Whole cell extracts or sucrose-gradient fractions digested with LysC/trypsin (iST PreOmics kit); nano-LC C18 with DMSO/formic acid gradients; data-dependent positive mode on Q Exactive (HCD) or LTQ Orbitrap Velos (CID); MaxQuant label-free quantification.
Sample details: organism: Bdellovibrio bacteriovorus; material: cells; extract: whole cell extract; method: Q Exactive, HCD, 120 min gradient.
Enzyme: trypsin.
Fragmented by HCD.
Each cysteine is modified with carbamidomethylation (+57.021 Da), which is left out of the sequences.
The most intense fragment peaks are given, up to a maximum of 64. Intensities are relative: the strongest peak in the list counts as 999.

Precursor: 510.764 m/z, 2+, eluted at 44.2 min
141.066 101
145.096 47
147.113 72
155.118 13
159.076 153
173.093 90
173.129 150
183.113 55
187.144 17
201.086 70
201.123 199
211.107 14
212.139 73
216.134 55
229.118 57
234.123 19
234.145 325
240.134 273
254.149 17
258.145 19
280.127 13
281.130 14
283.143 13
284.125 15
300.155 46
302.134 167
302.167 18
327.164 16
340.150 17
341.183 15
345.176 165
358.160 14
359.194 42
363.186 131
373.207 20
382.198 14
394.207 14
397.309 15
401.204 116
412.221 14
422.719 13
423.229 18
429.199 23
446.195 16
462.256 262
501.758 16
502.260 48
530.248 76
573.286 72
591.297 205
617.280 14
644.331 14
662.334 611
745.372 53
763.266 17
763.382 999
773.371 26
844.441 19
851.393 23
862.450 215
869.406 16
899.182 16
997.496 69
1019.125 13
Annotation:
m/z 141.07: b(2)-H2O
m/z 145.10: int(TA-CO)
m/z 147.11: y(1)
m/z 159.08: b(2)
m/z 173.09: int(TA)
m/z 173.13: int(TV-CO)
m/z 183.11: int(TV-H2O)
m/z 201.09: int(AE)
m/z 201.12: int(TV)
m/z 211.11: int(EV-H2O)
m/z 216.13: y(2)-H2O
m/z 229.12: int(EV)
m/z 234.15: y(2)
m/z 240.13: b(3)-H2O
m/z 258.15: b(3)
m/z 284.13: int(TAE-H2O)
m/z 300.16: int(AEV)
m/z 302.13: int(TAE)
m/z 340.15: int(EVE-H2O)
m/z 341.18: b(4)-H2O
m/z 345.18: y(3)-H2O
m/z 358.16: int(EVE)
m/z 359.19: b(4)
m/z 363.19: y(3)
m/z 373.21: int(TVTA)
m/z 382.20: y(7)^2
m/z 401.20: int(VTAE)
m/z 412.22: b(5)-H2O
m/z 422.72: y(8)-H2O^2
m/z 429.20: int(AEVE)
m/z 462.26: y(4)
m/z 501.76: precursor-H2O^2
m/z 573.29: y(5)-H2O
m/z 591.30: y(5)
m/z 662.33: y(6)
m/z 745.37: y(7)-H2O
m/z 763.38: y(7)
m/z 844.44: y(8)-H2O
m/z 862.45: y(8)
Shortlist:
1. GTVTAEVESK: confident, 99%
Modifications: none | Share of listed intensity explained: 89% | Bond coverage: 8 of 9 | Protein match: Major outer membrane protein (Bd0427, Q6MQN4) | Neutral mass: 1019.513 Da | Residues the ladder does not order: G1-T2